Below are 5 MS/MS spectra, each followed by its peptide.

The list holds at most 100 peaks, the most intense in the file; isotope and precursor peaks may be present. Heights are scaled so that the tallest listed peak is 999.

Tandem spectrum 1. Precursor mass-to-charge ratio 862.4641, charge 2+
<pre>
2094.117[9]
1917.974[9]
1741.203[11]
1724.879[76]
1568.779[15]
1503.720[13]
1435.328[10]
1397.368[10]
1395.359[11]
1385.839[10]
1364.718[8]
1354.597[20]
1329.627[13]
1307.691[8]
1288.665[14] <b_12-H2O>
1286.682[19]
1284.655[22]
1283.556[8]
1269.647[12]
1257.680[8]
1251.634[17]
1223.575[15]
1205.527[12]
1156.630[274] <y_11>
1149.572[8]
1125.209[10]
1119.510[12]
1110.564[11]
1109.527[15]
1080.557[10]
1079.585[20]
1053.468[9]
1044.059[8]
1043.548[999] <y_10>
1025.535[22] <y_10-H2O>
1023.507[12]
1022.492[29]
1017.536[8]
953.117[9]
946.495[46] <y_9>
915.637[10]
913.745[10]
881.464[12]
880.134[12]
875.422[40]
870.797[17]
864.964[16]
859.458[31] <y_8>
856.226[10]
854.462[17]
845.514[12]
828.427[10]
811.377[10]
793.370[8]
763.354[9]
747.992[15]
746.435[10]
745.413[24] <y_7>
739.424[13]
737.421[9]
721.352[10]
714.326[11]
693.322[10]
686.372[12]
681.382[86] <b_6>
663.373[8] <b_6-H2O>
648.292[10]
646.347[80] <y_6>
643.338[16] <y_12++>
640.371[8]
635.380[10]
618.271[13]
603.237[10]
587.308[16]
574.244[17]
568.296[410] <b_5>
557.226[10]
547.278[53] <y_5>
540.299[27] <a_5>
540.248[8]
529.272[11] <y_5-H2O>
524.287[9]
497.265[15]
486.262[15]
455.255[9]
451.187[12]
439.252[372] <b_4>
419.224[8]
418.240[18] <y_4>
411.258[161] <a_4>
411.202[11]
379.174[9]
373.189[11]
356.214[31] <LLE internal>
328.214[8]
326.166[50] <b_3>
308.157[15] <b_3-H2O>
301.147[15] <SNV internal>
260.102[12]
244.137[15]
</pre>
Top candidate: [Gln->pyro-Glu]-QTLLELPSNVVEGSVR, near certain
Source protein: Alpha-2-macroglobulin-like protein 1 (A2ml1, Q3UU35)
Position in protein: 928-943

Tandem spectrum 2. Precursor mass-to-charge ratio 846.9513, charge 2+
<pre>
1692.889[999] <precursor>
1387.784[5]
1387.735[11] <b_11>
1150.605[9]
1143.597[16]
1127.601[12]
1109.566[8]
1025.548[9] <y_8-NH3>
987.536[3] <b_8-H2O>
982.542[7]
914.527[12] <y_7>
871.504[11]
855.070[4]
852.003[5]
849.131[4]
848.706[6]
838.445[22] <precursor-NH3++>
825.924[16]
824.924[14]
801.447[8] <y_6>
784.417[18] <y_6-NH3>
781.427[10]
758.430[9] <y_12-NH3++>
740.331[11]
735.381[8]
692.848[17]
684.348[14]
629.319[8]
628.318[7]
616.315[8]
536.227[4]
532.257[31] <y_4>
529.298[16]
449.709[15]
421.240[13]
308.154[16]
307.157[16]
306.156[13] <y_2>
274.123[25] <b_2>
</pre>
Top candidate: C[Carbamidomethyl]LIYTQILRPEMR, very likely
Source protein: ADP-ribosyl cyclase/cyclic ADP-ribose hydrolase 1 (Cd38, P56528)
Position in protein: 70-82

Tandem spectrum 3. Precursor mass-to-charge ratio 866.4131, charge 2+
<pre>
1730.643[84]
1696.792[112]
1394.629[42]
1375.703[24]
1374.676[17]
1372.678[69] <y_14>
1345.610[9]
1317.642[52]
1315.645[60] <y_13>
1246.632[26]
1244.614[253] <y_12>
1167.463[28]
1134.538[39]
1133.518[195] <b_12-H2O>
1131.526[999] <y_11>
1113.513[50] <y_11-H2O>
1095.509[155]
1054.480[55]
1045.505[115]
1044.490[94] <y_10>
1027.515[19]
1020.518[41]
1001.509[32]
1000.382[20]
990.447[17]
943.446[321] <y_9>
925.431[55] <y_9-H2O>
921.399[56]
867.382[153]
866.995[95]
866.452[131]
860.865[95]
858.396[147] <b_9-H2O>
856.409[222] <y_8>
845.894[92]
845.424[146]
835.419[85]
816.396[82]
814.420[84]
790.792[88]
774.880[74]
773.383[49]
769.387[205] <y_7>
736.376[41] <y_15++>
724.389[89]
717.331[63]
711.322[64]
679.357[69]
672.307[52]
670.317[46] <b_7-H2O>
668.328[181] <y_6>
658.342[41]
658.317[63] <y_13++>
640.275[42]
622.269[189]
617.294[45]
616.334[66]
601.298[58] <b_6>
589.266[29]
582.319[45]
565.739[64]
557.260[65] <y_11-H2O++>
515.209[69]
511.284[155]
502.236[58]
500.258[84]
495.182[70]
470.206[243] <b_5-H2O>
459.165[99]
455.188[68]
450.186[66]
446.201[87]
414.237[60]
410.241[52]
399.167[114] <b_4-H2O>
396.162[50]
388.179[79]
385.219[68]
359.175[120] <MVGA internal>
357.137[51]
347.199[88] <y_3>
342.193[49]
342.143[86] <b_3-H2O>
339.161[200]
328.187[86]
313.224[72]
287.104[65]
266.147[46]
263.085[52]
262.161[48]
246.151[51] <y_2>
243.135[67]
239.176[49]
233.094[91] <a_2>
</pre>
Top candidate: EMVGALSTSSTSAYTAR, near certain
Source protein: Outer dynein arm-docking complex subunit 1 (Odad1, Q3UX62)
Position in protein: 170-186

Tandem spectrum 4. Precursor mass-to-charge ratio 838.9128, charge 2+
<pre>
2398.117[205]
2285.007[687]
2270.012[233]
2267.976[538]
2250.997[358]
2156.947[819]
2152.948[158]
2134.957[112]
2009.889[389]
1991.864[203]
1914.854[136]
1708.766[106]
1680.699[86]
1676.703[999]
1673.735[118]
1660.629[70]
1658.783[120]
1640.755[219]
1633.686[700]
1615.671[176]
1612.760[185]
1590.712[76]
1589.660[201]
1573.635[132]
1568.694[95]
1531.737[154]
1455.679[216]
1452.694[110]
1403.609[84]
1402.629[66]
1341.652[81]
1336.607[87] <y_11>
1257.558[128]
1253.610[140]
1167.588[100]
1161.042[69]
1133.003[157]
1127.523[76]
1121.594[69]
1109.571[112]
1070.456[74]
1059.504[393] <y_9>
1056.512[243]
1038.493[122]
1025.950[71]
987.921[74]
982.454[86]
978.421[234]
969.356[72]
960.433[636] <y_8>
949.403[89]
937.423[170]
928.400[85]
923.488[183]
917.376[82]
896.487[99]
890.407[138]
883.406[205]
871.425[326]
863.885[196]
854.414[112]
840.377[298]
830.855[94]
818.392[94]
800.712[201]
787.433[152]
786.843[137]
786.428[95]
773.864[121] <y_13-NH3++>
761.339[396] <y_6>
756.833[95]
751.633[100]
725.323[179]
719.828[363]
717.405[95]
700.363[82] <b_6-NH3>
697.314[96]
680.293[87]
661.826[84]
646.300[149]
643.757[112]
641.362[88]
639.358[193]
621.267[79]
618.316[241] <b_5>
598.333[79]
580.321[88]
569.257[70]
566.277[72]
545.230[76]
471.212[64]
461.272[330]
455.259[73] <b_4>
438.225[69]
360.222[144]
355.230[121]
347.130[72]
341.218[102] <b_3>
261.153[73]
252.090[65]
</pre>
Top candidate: LLNNYVAQNDIEDR, very likely
Source protein: Inter-alpha-trypsin inhibitor heavy chain H5 (Itih5, Q8BJD1)
Position in protein: 383-396

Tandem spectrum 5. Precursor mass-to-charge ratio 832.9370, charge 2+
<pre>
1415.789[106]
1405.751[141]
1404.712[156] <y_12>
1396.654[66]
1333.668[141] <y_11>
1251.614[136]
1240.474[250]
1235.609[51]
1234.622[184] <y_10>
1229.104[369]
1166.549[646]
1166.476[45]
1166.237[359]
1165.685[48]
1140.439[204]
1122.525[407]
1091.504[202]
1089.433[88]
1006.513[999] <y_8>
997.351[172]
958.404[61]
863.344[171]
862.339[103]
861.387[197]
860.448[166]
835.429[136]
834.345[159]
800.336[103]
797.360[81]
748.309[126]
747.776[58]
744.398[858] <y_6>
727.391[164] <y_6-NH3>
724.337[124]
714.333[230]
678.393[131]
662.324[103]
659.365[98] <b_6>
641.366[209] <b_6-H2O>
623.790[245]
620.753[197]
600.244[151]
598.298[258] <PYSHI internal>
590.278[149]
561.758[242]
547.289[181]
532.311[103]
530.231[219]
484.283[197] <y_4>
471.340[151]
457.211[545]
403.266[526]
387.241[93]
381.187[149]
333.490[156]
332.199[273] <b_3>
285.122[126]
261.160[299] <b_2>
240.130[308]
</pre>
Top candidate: LFAVLDFDPYSHIK, very likely
Source protein: Sterile alpha motif domain-containing protein 9-like (Samd9l, Q69Z37)
Position in protein: 435-448

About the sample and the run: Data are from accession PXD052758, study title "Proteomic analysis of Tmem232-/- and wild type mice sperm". Sampled organism(s): Mus musculus. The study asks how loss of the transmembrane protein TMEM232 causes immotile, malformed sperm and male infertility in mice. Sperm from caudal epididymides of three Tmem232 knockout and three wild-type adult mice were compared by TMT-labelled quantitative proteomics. The digesting enzyme was trypsin. The data come from timsTOF Pro. Processing: isotope clusters collapsed and converted to charge 1; other peaks left as measured.